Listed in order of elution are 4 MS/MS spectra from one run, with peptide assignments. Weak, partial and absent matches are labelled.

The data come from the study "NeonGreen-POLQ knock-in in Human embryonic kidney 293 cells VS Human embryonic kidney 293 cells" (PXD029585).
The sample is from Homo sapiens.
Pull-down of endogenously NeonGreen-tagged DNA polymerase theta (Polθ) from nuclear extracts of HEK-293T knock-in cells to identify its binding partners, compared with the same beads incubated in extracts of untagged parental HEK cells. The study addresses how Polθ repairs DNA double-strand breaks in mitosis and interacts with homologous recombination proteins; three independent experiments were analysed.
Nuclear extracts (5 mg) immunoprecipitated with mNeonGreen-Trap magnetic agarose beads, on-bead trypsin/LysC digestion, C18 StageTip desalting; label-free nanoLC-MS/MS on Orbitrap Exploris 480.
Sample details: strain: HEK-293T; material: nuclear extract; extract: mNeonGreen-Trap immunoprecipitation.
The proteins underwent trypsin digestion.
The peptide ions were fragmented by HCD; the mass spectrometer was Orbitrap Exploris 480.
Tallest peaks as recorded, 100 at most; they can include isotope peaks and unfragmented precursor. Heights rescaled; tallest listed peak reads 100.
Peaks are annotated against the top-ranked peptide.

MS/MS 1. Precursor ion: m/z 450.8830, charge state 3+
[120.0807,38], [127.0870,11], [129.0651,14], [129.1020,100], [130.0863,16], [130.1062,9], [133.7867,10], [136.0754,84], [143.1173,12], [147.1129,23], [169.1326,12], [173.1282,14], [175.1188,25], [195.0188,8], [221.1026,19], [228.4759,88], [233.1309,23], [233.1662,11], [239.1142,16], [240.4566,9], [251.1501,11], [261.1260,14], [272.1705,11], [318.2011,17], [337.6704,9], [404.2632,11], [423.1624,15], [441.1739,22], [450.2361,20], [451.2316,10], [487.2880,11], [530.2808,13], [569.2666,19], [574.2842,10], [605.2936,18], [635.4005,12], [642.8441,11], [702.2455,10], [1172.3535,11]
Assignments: nothing assigned
Putative peptide: no peptide assigned

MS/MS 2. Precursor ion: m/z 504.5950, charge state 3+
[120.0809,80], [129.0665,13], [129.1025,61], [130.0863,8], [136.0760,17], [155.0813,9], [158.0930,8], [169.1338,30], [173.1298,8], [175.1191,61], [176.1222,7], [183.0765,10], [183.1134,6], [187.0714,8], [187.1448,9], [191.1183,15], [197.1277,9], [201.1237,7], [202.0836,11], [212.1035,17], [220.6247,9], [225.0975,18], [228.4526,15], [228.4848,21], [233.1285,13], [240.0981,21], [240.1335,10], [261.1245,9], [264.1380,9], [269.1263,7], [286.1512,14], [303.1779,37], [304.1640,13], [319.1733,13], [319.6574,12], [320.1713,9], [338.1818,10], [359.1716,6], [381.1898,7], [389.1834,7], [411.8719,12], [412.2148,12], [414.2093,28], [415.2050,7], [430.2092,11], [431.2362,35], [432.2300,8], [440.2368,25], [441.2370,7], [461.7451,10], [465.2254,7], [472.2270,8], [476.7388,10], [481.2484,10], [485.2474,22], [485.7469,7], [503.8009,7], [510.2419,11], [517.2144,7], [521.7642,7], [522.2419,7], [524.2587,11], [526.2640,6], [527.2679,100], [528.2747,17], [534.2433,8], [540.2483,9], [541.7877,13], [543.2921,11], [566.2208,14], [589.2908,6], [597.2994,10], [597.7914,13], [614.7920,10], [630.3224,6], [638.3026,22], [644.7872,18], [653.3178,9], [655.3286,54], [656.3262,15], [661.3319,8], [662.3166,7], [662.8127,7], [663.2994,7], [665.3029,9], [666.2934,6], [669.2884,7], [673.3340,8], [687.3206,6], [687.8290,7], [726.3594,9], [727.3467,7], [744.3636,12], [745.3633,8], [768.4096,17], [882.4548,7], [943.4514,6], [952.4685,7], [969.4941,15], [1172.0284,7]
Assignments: 175.1191 y1, 882.4548 y7, 969.4941 y8, 485.2474 y8++, 541.7877 y9++, 158.0930 b3++, 430.2092 b4, 543.2921 b5, 630.3224 b6, 952.4685 y8-NH3, 476.7388 y8-NH3++, 526.2640 b5-NH3, 176.1222 y1 isotope, 485.7469 y8++ isotope
Putative peptide: GTRDLSPQHM[+15.9949]VVR
ID confidence: 40%

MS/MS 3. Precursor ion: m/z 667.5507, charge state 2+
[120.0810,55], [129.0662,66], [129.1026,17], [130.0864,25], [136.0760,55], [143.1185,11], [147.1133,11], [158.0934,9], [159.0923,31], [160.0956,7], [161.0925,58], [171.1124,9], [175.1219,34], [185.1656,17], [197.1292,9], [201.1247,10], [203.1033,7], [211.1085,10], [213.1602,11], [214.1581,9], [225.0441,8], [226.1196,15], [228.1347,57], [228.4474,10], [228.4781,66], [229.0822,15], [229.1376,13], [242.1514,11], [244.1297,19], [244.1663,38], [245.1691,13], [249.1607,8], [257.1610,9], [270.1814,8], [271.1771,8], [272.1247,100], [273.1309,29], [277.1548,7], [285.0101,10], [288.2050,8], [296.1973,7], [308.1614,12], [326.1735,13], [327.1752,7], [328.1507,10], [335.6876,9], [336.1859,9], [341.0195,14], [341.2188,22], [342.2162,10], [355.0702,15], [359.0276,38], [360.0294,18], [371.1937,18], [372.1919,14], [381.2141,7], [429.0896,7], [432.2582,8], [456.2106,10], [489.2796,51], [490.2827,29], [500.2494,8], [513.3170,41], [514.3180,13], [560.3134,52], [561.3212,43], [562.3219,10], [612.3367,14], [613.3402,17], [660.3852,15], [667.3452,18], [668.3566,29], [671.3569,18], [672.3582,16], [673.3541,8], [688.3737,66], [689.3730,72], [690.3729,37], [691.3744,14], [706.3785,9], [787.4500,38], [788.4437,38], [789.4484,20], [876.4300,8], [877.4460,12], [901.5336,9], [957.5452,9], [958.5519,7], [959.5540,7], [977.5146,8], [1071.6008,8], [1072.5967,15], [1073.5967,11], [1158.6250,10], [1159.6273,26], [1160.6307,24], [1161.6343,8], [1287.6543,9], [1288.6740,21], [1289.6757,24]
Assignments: nothing assigned
Putative peptide: not identified

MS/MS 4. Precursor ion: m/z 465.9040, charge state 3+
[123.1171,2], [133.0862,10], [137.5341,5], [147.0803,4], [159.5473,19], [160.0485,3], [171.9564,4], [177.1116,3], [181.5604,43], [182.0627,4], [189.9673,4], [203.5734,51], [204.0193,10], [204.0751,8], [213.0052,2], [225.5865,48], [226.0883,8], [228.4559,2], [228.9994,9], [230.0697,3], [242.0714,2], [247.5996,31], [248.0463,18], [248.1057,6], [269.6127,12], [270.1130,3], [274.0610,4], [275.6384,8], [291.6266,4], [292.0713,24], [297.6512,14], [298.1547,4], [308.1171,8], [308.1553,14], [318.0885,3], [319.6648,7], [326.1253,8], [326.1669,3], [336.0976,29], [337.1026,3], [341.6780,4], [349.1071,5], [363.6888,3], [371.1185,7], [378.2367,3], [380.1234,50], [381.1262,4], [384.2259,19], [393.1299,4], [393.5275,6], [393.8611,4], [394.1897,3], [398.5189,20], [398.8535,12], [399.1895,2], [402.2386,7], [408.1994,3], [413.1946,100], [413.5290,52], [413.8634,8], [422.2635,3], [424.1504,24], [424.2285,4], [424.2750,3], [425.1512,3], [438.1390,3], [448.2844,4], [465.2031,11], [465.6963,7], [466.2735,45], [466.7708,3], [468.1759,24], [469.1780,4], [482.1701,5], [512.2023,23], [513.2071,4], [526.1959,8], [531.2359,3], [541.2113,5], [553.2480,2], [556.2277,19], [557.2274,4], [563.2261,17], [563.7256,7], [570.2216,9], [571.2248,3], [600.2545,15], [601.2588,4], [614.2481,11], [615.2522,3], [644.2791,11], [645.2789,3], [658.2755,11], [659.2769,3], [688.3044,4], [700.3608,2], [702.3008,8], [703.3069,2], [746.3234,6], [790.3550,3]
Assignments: nothing assigned
Putative peptide: unassigned